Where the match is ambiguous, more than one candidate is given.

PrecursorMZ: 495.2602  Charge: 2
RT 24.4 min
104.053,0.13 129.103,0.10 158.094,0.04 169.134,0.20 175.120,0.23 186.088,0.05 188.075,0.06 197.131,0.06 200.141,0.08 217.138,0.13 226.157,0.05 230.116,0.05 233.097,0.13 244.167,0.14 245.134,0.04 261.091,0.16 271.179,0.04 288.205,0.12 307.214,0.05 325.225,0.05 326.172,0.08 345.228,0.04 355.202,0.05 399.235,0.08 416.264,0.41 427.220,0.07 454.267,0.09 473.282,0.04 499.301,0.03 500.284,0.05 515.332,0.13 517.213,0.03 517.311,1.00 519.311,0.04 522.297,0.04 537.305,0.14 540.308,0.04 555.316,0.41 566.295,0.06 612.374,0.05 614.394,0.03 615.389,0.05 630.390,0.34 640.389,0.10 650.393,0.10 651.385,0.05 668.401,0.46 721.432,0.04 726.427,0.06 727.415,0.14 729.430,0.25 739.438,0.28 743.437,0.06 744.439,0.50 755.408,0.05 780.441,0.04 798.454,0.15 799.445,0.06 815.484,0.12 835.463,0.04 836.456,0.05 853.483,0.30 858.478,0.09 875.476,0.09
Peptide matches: {"MEVDGIGLR": "99%"}
Mods: none; Chemical formula: C41H72N12O14S; Organism: Acididesulfobacillus acetoxydans; Observed mass: 988.506 Da; Order taken from the database: V3-D4, G5-I6
Explained peaks: 104.053 = imm M | 158.094 = y1-NH3 | 175.120 = y1 | 233.097 = a2 | 261.091 = b2 | 271.179 = y2-NH3 | 288.205 = y2 | 345.228 = y3 | 515.332 = y5 | 729.430 = y7 | 858.478 = y8
Further peaks fit a co-eluting peptide: KPVETLANLTQLR, 3+, precursor 494.96. Ions: 226.157 = b2 | 325.225 = b3 | 416.264 = y3 | 454.267 = b4 | 517.311 = y4 | 555.316 = b5 | 668.401 = b6 | 739.438 = b7 | 744.439 = y6 | 815.484 = y7 | 853.483 = b8

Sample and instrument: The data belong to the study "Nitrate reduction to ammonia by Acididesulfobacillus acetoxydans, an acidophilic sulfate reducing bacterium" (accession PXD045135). Organism(s): Acididesulfobacillus acetoxydans. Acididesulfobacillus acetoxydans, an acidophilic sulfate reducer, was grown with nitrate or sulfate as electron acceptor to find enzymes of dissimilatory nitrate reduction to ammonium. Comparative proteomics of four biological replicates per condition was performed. Conditions of this sample: strain: DSM 29876; material: cells; medium: anoxic basal medium with glycerol and yeast extract; time: mid-exponential phase; treatment: nitrate as electron acceptor (20 mM nitrate). The protein sample was treated with trypsin for digestion. Fragmentation: HCD; instrument: Orbitrap Exploris 480.